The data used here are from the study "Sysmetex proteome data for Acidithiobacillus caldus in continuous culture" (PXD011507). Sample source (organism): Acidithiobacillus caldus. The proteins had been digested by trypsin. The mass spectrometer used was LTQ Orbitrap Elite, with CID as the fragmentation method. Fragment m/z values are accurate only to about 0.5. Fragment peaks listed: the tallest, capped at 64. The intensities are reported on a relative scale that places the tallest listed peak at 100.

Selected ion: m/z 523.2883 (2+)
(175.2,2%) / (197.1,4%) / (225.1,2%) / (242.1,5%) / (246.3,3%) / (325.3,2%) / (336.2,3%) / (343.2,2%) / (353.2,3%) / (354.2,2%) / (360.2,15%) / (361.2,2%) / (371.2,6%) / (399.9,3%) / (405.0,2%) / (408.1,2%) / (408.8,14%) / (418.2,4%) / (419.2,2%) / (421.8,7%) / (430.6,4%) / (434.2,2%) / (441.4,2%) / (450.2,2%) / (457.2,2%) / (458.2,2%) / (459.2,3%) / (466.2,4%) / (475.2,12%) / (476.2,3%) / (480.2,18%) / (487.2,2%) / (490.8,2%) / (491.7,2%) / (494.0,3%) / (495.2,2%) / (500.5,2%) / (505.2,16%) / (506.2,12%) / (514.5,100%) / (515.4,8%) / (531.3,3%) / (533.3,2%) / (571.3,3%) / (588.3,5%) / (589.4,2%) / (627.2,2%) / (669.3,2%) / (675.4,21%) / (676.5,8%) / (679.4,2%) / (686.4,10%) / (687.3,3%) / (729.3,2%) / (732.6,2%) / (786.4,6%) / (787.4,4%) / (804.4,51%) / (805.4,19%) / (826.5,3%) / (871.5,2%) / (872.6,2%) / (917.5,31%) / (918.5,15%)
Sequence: KIESLDNAR
Confidence in the match: 0.99
Alternative assignments: none found
Elemental formula: C43H76N14O16; Theoretical neutral mass: 1044.5564 Da; Matched intensity: 68%; Bonds covered: 8 of 8; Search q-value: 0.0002; From protein: Uncharacterized protein (BAE27_06965, A0A1E7YNC0); Position in protein: 58-66; Organism: Acidithiobacillus caldus
Ion assignments: 175.2 (y1), 225.1 (b2-17), 242.1 (b2), 246.3 (y2), 353.2 (b3-18), 360.2 (y3), 361.2 (y3 M+1), 371.2 (b3), 459.2 (y8^2+), 475.2 (y4), 476.2 (y4 M+1), 514.5 (parent-18^2+), 588.3 (y5), 589.4 (y5 M+1), 675.4 (y6), 676.5 (y6 M+1), 686.4 (b6), 687.3 (b6 M+1), 786.4 (y7-18), 804.4 (y7), 805.4 (y7 M+1), 871.5 (b8), 917.5 (y8), 918.5 (y8 M+1)